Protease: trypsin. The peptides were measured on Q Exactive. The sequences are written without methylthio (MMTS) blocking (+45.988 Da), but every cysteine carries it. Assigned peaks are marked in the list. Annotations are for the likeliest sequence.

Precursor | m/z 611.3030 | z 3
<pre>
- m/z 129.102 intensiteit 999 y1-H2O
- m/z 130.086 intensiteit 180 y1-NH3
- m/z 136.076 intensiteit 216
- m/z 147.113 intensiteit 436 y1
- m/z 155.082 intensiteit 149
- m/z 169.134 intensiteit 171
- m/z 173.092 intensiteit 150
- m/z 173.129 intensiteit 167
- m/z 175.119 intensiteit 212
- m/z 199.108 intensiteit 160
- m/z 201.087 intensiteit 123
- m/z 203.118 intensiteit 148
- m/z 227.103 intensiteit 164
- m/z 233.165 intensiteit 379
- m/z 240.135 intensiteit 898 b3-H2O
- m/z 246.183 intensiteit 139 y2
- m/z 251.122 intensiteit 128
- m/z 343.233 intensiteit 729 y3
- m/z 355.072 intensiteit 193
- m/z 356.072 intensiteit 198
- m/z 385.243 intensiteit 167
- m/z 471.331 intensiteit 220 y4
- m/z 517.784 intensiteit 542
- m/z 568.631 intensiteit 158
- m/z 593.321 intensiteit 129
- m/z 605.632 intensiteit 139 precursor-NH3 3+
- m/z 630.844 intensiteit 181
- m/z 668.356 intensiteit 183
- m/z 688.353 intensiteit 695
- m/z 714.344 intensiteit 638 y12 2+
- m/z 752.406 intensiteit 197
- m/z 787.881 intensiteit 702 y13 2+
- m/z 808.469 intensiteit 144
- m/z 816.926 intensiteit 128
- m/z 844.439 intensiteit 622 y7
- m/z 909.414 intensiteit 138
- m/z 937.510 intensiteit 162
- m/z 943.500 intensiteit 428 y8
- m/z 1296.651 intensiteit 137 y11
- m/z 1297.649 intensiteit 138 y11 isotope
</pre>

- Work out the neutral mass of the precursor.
  1830.887 Da, from (m/z − 1.00728) × 3.

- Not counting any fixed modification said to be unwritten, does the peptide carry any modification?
  No, there is none to report.

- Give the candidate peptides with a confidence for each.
  GSLFMSEHVEDEKPVK (confidence 0.99)

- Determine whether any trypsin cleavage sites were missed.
  There are none.

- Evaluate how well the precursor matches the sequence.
  Computed m/z 611.3013, giving +2.7 ppm error.

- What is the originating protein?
  Probable serine/threonine-protein kinase HSL1 (HSL1, P34244), residues 928 to 943.